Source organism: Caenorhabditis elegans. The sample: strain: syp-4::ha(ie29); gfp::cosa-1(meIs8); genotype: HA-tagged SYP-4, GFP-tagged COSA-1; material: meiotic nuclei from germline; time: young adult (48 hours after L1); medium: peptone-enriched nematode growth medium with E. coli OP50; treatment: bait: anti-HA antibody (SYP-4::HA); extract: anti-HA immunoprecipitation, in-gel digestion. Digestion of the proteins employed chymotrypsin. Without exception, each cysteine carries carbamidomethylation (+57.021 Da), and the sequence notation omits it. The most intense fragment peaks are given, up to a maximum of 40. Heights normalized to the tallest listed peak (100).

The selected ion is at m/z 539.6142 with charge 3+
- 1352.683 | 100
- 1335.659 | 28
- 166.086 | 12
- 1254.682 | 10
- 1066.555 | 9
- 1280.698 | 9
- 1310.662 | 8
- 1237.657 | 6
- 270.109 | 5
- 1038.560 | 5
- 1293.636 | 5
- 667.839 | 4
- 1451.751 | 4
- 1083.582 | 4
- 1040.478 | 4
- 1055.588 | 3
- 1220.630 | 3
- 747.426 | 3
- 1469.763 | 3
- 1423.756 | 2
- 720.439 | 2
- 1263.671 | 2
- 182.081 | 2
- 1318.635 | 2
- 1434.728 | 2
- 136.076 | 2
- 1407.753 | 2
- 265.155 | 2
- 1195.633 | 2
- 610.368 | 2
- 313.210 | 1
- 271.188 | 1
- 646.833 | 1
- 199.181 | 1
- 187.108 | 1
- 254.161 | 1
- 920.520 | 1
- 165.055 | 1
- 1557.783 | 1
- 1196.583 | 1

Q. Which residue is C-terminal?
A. Phenylalanine (F)

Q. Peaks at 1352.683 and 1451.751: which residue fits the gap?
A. The two peaks differ by 99.068; this matches valine (V), residue mass 99.068.

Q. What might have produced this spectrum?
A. RRPPGREAYPGDVF
Reliability: 0.99

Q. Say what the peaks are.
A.
ion	m/z
y1	166.09
y2	265.16
b2	313.21
b4²⁺	254.16
b6	720.44
b8	920.52
b9	1083.58
b11	1237.66
b12	1352.68
b13	1451.75
b9-NH3	1066.56
b11-NH3	1220.63
b12-NH3	1335.66
b12-H2O²⁺	667.84
b13-NH3	1434.73
a9	1055.59
a13	1423.76
int PGD	270.11
imm Y	136.08

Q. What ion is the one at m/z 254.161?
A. The annotation at m/z 254.161 is b4²⁺, which stands for the first 4 residues (RRPP), charge 2+.

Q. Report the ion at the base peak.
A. The signal at m/z 1352.683 corresponds to b12, namely the first 12 residues (RRPPGREAYPGD), charge 1+.

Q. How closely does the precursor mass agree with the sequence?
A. The m/z should be 539.6146 in theory, so the error is -0.7 ppm.

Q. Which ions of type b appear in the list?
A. b2, b4, b6, b8, b9, b11, b12 and b13.